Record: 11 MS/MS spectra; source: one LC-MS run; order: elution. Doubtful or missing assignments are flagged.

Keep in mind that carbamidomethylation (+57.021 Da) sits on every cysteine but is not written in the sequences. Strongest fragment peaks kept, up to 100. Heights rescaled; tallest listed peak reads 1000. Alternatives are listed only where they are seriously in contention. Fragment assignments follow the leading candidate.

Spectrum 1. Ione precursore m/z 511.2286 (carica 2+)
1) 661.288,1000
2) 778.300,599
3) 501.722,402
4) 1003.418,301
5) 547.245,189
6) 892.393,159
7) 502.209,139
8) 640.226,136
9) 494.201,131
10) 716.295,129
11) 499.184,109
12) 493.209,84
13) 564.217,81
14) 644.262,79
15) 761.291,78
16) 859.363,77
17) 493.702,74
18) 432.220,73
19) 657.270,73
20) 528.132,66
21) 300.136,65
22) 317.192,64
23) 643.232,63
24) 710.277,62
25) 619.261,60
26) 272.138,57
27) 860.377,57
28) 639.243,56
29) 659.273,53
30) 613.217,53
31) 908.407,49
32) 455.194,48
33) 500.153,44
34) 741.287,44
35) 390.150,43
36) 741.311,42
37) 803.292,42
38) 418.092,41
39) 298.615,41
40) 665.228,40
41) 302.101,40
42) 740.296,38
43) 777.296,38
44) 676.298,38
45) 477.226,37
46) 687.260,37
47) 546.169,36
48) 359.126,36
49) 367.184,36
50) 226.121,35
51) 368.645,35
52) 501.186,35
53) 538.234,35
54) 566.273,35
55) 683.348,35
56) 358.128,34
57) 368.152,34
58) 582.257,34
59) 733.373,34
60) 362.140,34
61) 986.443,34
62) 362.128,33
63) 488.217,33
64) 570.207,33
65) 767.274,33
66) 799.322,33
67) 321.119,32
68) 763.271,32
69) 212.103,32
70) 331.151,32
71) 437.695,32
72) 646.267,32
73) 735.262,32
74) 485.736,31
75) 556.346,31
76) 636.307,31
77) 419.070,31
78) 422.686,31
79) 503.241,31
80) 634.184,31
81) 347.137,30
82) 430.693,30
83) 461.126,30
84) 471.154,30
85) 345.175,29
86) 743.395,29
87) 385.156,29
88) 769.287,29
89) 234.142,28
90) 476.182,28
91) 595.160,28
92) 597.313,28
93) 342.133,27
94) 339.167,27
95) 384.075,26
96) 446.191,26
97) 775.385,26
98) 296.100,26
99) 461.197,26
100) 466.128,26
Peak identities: none made
Interpretation: no peptide assigned

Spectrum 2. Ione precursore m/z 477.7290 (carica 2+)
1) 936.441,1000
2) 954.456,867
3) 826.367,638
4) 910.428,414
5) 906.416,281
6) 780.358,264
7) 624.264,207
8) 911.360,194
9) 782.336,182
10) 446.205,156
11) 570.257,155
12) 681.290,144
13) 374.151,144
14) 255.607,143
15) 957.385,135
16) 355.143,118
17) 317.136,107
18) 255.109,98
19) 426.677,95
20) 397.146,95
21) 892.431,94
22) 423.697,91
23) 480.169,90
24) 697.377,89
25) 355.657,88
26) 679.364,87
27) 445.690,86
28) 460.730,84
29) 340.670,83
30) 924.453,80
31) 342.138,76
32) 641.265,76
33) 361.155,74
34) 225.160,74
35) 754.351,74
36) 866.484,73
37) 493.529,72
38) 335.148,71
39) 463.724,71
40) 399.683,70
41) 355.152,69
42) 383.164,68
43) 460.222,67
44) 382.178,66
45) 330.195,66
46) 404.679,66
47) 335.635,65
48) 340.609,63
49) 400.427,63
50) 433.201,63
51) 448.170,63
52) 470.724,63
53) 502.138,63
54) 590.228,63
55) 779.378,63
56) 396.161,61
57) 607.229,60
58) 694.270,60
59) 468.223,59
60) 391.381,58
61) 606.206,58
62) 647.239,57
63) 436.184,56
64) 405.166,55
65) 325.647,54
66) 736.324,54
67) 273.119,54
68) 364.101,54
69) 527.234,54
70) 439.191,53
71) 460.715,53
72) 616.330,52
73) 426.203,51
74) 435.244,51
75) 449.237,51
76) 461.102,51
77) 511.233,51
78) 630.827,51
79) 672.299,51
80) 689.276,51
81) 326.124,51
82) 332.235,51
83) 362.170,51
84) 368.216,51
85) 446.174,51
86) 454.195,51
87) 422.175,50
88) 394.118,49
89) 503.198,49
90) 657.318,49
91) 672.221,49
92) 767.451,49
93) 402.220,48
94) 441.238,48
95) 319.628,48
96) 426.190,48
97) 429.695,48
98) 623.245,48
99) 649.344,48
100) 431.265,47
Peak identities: none made
Interpretation: no reliable match

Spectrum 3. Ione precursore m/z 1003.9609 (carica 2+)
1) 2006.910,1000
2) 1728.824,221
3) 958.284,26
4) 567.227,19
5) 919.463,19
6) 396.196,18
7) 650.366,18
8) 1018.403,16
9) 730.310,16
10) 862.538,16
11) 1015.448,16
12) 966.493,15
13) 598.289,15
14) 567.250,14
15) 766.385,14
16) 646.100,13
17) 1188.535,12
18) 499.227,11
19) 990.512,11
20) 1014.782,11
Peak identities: none made
Interpretation: none found

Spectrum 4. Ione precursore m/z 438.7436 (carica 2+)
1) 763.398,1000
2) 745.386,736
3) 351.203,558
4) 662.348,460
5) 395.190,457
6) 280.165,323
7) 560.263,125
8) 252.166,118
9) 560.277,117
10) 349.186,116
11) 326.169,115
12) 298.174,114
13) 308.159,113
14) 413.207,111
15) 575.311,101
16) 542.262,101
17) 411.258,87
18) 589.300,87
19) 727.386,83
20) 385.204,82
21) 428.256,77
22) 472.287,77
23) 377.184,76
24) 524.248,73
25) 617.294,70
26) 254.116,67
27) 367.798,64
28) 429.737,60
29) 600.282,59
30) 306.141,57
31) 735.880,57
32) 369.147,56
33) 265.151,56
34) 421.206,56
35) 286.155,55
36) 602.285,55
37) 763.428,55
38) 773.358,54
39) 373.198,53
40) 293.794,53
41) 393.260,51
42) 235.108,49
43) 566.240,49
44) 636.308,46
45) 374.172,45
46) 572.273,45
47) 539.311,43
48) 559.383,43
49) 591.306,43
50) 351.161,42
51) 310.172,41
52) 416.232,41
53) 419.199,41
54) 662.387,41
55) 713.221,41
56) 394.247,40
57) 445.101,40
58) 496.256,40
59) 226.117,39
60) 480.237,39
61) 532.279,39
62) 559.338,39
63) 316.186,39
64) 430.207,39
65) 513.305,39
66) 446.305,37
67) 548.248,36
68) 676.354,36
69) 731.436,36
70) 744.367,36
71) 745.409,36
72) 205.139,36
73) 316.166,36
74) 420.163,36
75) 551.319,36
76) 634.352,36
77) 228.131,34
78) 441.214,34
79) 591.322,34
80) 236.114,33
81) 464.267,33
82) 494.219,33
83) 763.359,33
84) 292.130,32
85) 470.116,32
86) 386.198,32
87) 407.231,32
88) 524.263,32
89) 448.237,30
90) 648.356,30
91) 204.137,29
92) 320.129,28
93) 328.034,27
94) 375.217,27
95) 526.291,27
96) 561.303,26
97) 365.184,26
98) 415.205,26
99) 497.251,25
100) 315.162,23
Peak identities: none made
Interpretation: unidentified

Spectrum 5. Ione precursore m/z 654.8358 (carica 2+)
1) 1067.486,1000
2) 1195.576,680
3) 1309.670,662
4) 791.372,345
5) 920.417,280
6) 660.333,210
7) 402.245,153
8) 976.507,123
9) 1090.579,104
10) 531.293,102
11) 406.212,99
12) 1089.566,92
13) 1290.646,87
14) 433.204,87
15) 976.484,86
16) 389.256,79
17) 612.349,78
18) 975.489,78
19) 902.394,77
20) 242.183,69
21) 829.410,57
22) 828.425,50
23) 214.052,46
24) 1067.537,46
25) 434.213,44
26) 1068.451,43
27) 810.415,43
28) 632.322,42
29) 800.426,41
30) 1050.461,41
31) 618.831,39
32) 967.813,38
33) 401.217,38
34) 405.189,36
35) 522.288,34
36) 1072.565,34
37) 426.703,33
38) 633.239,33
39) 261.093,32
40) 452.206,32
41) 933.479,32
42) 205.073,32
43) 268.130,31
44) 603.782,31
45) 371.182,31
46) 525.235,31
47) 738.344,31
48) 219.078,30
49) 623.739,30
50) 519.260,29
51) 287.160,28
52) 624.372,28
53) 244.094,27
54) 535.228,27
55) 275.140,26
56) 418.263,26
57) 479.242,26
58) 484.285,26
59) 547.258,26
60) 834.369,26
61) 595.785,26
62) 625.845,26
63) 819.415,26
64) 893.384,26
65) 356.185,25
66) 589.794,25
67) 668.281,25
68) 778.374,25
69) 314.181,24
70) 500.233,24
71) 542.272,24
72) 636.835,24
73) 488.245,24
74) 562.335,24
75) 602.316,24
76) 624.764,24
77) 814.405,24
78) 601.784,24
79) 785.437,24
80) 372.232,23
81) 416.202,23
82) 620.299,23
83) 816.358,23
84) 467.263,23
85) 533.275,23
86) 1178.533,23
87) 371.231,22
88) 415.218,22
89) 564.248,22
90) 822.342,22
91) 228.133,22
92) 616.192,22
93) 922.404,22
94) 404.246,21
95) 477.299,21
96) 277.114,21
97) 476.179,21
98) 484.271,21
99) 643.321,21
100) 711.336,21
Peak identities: none made
Interpretation: unidentified

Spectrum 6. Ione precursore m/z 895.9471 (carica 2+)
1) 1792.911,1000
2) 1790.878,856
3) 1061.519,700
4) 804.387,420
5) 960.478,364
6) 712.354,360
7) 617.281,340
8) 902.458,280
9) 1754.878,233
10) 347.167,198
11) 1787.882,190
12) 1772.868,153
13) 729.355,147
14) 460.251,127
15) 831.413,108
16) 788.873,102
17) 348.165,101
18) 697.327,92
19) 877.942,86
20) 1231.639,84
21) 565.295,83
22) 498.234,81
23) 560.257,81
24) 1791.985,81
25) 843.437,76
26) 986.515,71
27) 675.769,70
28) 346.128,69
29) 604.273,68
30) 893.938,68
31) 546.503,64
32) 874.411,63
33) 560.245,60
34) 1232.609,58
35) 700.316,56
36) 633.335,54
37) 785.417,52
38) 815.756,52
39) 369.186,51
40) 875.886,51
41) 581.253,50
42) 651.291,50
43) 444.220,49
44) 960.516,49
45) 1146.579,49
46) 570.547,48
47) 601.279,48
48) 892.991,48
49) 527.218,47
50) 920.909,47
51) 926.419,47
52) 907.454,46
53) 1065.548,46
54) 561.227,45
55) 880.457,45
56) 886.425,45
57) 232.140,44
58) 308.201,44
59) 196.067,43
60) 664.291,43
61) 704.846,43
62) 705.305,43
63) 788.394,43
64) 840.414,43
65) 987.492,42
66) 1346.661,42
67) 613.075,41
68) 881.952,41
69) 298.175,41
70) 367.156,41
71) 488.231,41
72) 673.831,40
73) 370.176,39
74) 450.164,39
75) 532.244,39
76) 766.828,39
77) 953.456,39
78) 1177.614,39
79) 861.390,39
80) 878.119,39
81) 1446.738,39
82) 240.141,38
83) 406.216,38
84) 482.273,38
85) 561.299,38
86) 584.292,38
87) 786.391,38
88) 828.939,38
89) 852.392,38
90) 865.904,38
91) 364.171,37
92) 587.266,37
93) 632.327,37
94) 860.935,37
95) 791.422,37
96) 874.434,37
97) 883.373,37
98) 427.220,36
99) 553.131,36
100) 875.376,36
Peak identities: none made
Interpretation: unknown

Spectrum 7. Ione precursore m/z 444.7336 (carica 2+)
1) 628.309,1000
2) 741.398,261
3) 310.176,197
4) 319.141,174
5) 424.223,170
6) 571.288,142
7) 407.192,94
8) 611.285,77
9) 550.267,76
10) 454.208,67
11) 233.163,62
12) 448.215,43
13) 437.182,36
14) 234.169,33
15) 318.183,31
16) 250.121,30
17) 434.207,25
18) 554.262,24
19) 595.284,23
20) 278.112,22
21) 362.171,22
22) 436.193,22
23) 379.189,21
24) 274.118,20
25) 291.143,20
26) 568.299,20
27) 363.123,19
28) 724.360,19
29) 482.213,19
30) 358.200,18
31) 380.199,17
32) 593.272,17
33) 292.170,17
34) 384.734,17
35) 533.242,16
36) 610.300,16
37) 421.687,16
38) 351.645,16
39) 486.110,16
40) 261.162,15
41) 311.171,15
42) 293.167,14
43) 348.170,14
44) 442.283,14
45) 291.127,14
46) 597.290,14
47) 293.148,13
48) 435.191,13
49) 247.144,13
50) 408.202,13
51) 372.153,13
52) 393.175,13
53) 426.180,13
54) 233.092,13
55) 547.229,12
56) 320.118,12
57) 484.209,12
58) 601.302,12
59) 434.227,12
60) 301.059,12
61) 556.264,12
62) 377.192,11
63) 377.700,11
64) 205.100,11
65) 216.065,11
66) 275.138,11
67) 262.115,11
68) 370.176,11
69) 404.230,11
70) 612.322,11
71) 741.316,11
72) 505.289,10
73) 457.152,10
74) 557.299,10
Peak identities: none made
Interpretation: no reliable match

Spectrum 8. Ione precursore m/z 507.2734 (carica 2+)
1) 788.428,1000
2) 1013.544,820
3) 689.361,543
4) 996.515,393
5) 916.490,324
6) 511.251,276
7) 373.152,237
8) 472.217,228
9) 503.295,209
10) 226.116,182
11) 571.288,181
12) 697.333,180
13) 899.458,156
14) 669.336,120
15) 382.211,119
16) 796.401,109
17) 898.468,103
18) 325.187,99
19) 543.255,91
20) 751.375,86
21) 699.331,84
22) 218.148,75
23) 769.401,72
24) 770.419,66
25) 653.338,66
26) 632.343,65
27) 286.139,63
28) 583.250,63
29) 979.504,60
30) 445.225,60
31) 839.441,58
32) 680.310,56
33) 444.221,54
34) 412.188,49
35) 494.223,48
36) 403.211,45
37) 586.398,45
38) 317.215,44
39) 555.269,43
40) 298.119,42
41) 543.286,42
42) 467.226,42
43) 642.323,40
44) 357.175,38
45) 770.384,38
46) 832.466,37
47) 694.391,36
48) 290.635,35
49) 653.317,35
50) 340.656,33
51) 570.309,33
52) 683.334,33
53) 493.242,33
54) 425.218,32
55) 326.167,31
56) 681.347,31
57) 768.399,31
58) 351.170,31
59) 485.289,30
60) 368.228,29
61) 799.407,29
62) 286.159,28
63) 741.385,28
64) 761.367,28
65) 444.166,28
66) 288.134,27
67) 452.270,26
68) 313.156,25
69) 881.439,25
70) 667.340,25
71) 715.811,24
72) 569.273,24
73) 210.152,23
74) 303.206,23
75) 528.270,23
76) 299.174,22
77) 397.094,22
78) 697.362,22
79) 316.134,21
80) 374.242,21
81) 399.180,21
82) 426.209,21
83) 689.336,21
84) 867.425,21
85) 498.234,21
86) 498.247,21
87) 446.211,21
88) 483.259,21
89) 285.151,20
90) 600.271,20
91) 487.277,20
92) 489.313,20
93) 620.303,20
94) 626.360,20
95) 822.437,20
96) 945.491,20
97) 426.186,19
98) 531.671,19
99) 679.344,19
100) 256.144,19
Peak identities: none made
Interpretation: unknown

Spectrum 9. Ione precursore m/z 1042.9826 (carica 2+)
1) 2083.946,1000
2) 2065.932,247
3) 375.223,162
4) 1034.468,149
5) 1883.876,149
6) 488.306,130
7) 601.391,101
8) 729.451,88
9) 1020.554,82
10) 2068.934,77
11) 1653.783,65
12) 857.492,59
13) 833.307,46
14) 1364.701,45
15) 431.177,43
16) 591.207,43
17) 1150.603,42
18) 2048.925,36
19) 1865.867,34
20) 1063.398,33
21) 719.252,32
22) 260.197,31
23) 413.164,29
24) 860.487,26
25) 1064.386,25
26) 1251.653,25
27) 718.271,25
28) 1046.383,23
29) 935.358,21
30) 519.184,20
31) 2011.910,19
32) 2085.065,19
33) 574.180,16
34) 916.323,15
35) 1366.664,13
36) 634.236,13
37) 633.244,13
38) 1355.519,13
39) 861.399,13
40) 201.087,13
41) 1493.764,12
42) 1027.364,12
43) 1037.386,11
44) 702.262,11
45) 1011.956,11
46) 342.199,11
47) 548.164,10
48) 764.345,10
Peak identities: none made
Interpretation: unknown

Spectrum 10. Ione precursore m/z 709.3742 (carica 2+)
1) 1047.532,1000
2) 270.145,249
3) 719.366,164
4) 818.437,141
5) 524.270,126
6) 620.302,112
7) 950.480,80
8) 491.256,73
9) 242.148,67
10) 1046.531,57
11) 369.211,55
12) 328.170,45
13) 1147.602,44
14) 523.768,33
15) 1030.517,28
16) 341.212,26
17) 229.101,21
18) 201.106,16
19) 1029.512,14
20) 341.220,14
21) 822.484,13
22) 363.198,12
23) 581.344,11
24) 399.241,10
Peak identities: none made
Interpretation: unassigned

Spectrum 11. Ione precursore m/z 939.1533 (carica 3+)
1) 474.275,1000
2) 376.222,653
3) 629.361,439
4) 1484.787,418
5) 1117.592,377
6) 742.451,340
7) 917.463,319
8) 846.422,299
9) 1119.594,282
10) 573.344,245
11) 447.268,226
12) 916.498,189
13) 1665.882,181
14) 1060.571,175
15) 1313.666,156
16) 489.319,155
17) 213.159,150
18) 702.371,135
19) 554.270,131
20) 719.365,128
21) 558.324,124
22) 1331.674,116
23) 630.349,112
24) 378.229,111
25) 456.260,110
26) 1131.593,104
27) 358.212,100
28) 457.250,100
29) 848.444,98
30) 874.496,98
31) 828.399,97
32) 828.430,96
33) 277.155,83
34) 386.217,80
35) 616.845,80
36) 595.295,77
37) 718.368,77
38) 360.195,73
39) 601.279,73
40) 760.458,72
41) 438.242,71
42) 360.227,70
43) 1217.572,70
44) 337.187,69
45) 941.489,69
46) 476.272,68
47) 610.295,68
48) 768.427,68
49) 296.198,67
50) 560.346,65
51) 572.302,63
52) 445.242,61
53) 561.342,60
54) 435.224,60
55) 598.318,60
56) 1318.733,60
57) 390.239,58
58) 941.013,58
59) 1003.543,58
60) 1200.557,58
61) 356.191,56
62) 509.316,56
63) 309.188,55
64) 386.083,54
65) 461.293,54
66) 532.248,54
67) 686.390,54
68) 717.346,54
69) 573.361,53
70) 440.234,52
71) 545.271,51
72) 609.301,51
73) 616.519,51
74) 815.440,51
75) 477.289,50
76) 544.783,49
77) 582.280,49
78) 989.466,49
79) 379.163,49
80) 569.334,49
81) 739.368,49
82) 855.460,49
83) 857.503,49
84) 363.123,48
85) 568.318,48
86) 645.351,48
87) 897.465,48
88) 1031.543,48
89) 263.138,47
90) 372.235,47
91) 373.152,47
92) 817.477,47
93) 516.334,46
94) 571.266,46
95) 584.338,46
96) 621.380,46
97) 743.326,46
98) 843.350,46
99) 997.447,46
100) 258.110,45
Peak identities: none made
Interpretation: no confident match
Some peaks fit a peptide that may have been co-isolated: IVYIASLGGSTLEVPVMK/2 at m/z 939.03, with 213.16 b2; 376.22 b3; 474.28 y4; 560.35 b5; 573.34 y5; 760.46 b7; 817.48 b8; 1003.54 y9; 1060.57 y10; 1117.59 y11

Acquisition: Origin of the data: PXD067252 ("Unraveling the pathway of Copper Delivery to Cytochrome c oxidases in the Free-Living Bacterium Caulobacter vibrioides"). The sample under study is from Caulobacter vibrioides NA1000. The sample: strain: NA1000; material: whole cells. Enzymatic digestion was performed using trypsin. Acquisition instrument: timsTOF Pro.